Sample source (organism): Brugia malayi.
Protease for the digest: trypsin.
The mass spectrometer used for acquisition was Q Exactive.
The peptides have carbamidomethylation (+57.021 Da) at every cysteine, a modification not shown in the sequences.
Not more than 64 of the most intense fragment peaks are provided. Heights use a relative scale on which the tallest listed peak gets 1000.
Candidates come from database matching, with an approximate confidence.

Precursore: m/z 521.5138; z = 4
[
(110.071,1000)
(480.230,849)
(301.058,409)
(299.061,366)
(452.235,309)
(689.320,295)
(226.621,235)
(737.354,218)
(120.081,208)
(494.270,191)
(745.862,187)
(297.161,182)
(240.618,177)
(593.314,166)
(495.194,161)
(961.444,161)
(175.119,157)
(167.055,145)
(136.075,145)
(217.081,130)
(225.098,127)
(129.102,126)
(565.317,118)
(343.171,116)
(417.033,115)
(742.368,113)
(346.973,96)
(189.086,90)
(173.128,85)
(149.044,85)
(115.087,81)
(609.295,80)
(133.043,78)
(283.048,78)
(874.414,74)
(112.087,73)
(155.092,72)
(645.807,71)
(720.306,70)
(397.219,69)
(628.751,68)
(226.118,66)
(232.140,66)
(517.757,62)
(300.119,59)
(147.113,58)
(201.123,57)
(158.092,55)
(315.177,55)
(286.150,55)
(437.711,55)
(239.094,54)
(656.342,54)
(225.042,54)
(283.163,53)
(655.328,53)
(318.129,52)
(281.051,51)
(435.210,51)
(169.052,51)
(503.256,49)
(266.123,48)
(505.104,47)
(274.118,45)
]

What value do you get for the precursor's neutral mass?
The neutral mass is 2082.026 Da, from (m/z − 1.00728) × 4.

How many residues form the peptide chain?
18 residues.

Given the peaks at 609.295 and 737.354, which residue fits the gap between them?
Taking the difference yields 128.059, in agreement with glutamine (Q), residue mass 128.059.

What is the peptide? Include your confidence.
REGHIISETVSHQDYVGR
P(correct): 0.99

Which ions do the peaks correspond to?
{"y1": 175.12, "y2": 232.14, "y4": 494.27, "y5": 609.30, "y6": 737.35, "y7": 874.41, "y7^2+": 437.71, "y8": 961.44, "y11^2+": 645.81, "y12^2+": 689.32, "y13^2+": 745.86, "b2": 286.15, "b3": 343.17, "b4": 480.23, "b4^2+": 240.62, "b5": 593.31, "b5^2+": 297.16, "b7^2+": 397.22, "y1-NH3": 158.09, "b9-H2O^2+": 503.26, "a3": 315.18, "a4": 452.24, "a5": 565.32, "internal IS-CO": 173.13, "internal SE-CO": 189.09, "internal IS": 201.12, "internal SE": 217.08, "internal SH": 225.10, "internal HQ": 266.12, "internal SET-H2O": 300.12, "internal SET": 318.13, "immonium H": 110.07, "immonium R-NH3": 112.09, "immonium Y": 136.08}

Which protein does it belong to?
Uncharacterized protein (Bm4618, A0A4E9F7P2), residues 653 to 670 (not unique: other genes encoding it, 1).

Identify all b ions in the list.
b2, b3, b4, b5 and b7.